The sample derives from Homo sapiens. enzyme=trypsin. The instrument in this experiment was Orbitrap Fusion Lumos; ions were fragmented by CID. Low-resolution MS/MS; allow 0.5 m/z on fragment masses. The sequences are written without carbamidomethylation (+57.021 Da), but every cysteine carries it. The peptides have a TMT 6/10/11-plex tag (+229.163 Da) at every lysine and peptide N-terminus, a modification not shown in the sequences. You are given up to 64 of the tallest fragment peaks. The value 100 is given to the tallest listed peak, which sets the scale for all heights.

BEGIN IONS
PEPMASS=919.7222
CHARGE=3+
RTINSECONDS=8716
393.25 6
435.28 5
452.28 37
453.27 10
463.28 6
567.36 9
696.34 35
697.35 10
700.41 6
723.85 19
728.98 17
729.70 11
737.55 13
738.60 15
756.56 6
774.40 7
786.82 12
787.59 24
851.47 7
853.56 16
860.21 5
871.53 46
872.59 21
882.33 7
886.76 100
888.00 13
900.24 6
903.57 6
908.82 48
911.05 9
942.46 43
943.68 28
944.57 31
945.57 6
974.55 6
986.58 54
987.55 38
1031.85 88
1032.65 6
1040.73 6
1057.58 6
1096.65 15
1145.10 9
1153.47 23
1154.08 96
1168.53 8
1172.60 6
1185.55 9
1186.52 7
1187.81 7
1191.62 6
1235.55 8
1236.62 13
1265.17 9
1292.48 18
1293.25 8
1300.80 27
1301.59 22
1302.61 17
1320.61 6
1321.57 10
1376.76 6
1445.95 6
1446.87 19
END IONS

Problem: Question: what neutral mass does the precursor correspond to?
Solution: A neutral mass of 2756.145 Da follows from (m/z − 1.00728) × 3.

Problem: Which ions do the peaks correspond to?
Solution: y3+ +YNR at 452.28; y4+ +D at 567.36; y5+ +E at 696.34; y7+ +MD at 942.46; y8+ +D at 1057.58; y9+ +Q at 1185.55; y11++ +RD at 728.98; y13++ +WE at 886.76; y17++ at 1187.81; b4+ at 756.56; b5+ +D at 871.53; b6+ +D at 986.58; b7+ +W at 1172.60; b9++ +ER at 729.70; b10++ +D at 786.82; b12++ +QD at 908.82; b14++ +MD at 1031.85; b16++ +ED at 1153.47; b18++ +YN at 1292.48; y3-NH3+ at 435.28; y9-NH3+ at 1168.53; b5-H2O+ at 853.56; y3+ M+1 at 453.27; y5+ M+1 at 697.35; b5+ M+1 at 872.59; b6+ M+1 at 987.55; y9+ M+1 at 1186.52

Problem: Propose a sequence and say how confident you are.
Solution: GPWWDDWERDQDMDEDYNR
Certainty: very high

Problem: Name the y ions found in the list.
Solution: y3, y4, y5, y7, y8, y9, y11, y13 and y17.

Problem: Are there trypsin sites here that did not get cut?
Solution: missed=1; after R9.

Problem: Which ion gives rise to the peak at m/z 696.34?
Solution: The ion observed at m/z 696.34 is y5+. It represents the last 5 residues (EDYNR), charge 1+.

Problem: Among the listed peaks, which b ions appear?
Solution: b4, b5, b6, b7, b9, b10, b12, b14, b16 and b18.